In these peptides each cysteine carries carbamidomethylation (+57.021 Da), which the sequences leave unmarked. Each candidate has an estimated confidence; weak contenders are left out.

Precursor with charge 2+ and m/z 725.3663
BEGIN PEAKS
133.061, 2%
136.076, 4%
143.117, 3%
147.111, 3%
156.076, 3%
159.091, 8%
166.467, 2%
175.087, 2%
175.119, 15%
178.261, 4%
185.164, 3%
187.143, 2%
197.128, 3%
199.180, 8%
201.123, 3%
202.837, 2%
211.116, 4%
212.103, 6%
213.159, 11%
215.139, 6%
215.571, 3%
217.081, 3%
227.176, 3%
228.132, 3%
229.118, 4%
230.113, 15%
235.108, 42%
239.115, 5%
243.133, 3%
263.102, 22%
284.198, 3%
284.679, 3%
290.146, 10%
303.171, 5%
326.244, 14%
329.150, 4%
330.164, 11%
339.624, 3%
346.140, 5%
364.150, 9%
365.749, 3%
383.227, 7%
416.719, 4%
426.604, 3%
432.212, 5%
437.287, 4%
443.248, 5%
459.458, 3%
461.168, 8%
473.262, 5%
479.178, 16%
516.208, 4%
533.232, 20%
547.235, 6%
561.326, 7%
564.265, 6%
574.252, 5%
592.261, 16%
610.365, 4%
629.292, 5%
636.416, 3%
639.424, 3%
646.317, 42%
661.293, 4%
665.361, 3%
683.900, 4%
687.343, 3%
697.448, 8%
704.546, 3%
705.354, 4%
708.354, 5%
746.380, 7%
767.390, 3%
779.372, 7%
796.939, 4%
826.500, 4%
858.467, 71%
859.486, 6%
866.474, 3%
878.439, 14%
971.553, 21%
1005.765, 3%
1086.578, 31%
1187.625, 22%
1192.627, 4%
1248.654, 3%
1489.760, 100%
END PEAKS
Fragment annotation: y1 (175.119) | y2 (290.146) | y4 (533.232) | y5 (646.317) | y7 (858.467) | y8 (971.553) | y9 (1086.578) | y10 (1187.625) | b2 (263.102) | b3 (364.150) | b4 (479.178) | b5 (592.261) | y4-NH3 (516.208) | y5-NH3 (629.292) | b3-H2O (346.140) | b4-H2O (461.168) | b5-H2O (574.252) | a2 (235.108) | a5 (564.265) | internal-IV-CO (185.164) | internal-LI-CO (199.180) | internal-DL-CO (201.123) | internal-IV (213.159) | internal-TD (217.081) | internal-LI (227.176) | internal-IN (228.132) | internal-DL (229.118) | internal-LIV (326.244) | internal-TDL (330.164) | internal-TDLI (443.248)
Proposed peptides:
1) DFTDLIVINEDR - 99%
Modified residues: none
Elemental formula: C63H100N16O23
Monoisotopic mass: 1448.7147 Da
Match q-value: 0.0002
Species: Mus musculus
Precursor neutral mass: 1448.718 Da
Residues the ladder does not order: D1-F2, I6-V7, N9-E10

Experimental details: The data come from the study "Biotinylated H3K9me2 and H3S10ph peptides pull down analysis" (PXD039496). Sample source (organism): Mus musculus. Conditions of this sample: strain: EGFP-SSC cell line; material: spermatogonial stem cell lysate; time: 48 h differentiation co-culture; extract: biotin-streptavidin peptide pull-down, on-bead digest. The digestion used trypsin. Source instrument: Orbitrap Fusion Lumos. The peak lists were processed by MaxQuant, which moves fragments of known charge to their 1+ m/z.